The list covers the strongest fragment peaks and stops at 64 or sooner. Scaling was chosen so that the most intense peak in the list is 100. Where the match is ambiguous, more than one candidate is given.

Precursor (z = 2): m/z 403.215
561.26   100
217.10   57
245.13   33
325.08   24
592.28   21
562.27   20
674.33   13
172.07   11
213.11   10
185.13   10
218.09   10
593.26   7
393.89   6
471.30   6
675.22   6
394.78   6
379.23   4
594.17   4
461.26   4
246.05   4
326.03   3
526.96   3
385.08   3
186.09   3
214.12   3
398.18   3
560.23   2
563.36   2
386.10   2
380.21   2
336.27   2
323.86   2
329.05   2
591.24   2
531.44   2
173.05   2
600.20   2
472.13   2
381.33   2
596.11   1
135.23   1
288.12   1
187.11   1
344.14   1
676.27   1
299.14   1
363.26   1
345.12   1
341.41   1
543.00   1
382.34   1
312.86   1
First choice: MIYASSK[Label:13C(6)]
Est. probability: 90%
Other possibilities: nothing close
PTMs: a heavy SILAC label on K7
Theoretical neutral mass: 804.4147 Da
Peak identities: 561.26 -> y5; 217.10 -> a2; 245.13 -> b2; 562.27 -> y5 13C; 674.33 -> y6; 675.22 -> y6 13C; 461.26 -> b4-H2O; 398.18 -> y4

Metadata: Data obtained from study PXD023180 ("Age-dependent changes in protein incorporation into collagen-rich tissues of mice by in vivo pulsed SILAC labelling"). Organism(s): Mus musculus. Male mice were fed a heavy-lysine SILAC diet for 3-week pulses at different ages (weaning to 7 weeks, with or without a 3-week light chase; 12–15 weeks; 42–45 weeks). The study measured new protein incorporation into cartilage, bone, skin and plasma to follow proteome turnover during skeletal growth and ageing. Recorded for this sample: treatment: pulsed SILAC heavy lysine diet. The protease here was trypsin. Fragmented using CID. Fragment tolerance: 0.5 m/z.